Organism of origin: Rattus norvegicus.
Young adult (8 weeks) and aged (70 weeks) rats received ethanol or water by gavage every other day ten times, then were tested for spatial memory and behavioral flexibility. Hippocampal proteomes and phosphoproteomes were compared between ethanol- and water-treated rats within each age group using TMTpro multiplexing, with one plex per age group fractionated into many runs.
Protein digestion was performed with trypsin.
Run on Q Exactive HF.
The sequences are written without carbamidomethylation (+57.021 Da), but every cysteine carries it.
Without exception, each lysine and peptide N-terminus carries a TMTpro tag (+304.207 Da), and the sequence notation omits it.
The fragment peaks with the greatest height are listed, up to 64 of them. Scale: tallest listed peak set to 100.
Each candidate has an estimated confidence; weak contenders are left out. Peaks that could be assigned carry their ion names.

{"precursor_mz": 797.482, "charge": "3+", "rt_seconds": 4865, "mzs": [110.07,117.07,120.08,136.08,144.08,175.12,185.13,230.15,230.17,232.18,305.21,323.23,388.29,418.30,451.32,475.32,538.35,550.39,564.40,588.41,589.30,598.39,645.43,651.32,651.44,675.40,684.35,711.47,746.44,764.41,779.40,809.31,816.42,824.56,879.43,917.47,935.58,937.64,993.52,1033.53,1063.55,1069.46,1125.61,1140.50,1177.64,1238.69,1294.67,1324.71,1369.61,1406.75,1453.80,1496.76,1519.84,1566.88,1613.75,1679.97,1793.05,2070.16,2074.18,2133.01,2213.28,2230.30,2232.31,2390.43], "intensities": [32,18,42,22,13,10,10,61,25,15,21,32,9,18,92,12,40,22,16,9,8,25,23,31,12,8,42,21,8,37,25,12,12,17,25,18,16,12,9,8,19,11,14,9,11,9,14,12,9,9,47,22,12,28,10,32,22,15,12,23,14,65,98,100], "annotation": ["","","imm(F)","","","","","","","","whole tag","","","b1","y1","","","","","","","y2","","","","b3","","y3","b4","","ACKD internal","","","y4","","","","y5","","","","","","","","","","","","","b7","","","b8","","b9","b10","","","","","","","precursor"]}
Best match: LQEACKDILLFK
Confidence: 99%
Molecular formula: C91[13C]21H187N19[15N]6O28S
Theoretical neutral mass: 2389.4225 Da
Matched intensity: 35%
Cleavages seen: 8 of 11
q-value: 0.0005
Residues whose order the peaks leave open: Q2-E3, C5-D7